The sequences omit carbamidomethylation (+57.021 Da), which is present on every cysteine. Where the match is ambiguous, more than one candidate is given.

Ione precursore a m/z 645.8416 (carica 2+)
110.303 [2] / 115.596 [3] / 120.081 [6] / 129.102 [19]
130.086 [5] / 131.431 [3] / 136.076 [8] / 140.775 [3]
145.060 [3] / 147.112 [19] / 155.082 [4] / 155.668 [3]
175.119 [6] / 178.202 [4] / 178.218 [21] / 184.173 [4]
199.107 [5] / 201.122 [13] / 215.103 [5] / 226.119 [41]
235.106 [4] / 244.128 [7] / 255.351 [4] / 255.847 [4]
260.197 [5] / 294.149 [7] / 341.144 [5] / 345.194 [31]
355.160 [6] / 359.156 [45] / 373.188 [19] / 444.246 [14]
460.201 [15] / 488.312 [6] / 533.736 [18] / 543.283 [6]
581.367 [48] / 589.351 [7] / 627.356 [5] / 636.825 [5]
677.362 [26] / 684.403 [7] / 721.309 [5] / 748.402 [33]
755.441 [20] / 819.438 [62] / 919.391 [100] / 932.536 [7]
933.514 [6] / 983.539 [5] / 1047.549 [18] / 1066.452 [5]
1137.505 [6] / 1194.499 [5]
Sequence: SGVDIAAGNM[Oxidation]LVK
Confidence: 0.99
Modifications: oxidation on M10; Molecular formula: C54H95N15O19S; Explained intensity: 43%; Bonds covered: 7 of 12; Observed mass: 1289.669 Da; Cleavage: one end was not made by the enzyme
Annotation: 819.44 -> y8; 359.16 -> b4; 226.12 -> b3-H2O; 748.40 -> y7; 677.36 -> y6; 755.44 -> y8-CH4SO; 129.10 -> y1-H2O; 147.11 -> y1; 1047.55 -> y10; 244.13 -> b3; 684.40 -> y7-CH4SO; 543.28 -> b6; 130.09 -> y1-NH3; 636.83 -> prec-H2O++; 341.14 -> b4-H2O; 145.06 -> b2

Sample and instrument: Sample conditions: run type: standard; material: synthetic tryptic peptide pool. Acquisition: HCD on Orbitrap Fusion ETD. Source: synthetic peptides.